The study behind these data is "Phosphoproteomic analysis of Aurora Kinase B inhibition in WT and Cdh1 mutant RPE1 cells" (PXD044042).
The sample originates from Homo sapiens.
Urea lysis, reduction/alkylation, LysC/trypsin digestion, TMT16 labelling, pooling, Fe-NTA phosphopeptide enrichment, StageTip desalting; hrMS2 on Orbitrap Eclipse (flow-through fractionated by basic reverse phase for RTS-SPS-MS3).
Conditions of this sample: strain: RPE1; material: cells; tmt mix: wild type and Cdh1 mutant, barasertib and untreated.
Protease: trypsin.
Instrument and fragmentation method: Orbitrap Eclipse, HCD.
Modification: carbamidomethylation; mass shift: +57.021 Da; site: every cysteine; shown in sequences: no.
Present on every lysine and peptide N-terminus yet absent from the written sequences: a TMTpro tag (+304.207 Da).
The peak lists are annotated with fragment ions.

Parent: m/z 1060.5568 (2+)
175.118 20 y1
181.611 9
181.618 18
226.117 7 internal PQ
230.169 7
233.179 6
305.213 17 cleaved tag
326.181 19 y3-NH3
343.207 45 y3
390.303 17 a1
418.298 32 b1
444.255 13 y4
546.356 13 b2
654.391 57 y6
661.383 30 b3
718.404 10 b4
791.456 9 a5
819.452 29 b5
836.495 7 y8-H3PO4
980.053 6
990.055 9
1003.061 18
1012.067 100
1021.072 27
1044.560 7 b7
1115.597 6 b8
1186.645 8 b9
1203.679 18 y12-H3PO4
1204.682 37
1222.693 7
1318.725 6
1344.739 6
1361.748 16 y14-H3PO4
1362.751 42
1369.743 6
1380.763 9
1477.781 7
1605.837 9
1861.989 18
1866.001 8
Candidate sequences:
1) LQDGTPQAALS[Phospho]PLTPAR, 0.99
Error: -0.4 ppm; Matched intensity: 52%; Bond coverage: 12 of 16; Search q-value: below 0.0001; Protein: Smoothelin (SMTN, P53814); Precursor neutral mass: 2119.099 Da